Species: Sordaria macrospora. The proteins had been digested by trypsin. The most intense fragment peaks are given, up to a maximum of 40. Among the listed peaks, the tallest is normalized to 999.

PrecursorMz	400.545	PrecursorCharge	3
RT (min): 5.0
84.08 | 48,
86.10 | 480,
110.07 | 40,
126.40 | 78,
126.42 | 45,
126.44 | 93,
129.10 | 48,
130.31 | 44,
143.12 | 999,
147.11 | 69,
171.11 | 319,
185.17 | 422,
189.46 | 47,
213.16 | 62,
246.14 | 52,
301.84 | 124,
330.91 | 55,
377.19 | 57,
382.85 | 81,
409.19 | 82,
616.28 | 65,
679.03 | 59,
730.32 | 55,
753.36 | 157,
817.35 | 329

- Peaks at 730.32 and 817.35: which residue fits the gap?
  The difference is 87.03, which corresponds to serine (S), residue mass 87.03.

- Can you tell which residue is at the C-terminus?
  That is lysine (K).

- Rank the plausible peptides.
  AVVLSNM[+15.9949]GQHK [0.99]

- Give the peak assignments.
  147.11: y1; 616.28: y5; 730.32: y6; 817.35: y7; 409.19: y7++; 171.11: b2; 129.10: y1-H2O; 753.36: y7-CH4SO; 143.12: a2; 185.17: int VL-CO; 213.16: int VL; 84.08: imm. K-NH3; 86.10: imm. L/I; 110.07: imm. H

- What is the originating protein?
  CNH domain-containing protein (SMACR_02300, A0A8S9A1D7), residues 876 to 886.

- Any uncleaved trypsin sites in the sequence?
  Zero.

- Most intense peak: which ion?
  The ion a2 gives the peak at m/z 143.12; it corresponds to the first 2 residues (AV), charge 1+, minus CO.